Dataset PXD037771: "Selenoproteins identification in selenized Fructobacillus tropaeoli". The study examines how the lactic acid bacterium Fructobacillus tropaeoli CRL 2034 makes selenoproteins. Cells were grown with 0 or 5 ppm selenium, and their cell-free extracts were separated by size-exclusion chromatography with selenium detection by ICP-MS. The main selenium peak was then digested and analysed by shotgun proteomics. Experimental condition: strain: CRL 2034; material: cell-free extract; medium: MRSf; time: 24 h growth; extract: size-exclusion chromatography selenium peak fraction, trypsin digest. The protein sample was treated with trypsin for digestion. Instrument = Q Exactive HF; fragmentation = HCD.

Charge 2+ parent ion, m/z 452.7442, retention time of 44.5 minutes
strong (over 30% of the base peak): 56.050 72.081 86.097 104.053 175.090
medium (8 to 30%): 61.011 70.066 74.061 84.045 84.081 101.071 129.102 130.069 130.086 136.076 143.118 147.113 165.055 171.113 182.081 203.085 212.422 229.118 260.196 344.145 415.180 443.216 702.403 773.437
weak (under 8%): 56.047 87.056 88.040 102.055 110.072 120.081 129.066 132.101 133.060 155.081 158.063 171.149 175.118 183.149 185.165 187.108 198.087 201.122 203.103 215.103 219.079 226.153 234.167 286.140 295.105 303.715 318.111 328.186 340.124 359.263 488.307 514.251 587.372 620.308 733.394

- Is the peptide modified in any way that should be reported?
  No modifications to list.

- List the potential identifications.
  MADVEVIK
Estimated probability: 99%
Runners-up: none

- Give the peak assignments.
    104.053 Imm-M
  86.097 Imm-L/I
  72.081 Imm-V
  175.090 a2
  84.081 Imm-K-NH3
  129.102 y1-H2O
  147.113 y1
  344.145 int DVE
  260.196 y2
  130.086 y1-NH3
  203.085 b2
  443.216 int DVEV
  702.403 y6
  415.180 int ADVE
  84.045 Imm-E-H2O
  773.437 y7
  229.118 int VE
  215.103 int DV
  359.263 y3
  587.372 y5
  102.055 Imm-E
  328.186 int VEV
  488.307 y4
  201.122 int VE-CO
  88.040 Imm-D
  187.108 int DV-CO
  286.140 int ADV
  318.111 b3

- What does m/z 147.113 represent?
  Peak m/z 147.113 -> y1: the last residue (K), charge 1+.